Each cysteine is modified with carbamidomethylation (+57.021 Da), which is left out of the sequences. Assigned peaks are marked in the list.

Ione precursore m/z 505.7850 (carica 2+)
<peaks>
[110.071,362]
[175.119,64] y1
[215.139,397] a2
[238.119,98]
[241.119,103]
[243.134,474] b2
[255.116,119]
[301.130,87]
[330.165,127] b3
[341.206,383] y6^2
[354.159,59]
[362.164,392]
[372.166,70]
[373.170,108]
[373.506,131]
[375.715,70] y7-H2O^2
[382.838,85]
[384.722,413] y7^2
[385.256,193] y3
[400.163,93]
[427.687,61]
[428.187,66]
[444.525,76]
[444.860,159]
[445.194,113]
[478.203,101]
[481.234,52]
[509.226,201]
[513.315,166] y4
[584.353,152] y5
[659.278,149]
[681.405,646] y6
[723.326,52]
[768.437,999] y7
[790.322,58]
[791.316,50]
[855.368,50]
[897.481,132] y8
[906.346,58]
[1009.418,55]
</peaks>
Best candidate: LESPAQPLR - near certain, 99%
Modifications: none | Precursor mass error: -0.2 ppm | Bond coverage: 7 of 8 | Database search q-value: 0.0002 | Protein: Uncharacterized protein (FEAC_03250, A0A0D8FXF9) | Precursor neutral mass: 1009.555 Da

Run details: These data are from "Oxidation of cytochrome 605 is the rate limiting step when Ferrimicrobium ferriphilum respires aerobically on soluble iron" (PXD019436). The biological material was derived from Ferrimicrobium acidiphilum DSM 19497. Experimental condition: strain: DSM 19497; material: cells. The peptides result from digestion with trypsin. MS instrument: Orbitrap Fusion | fragmentation: HCD.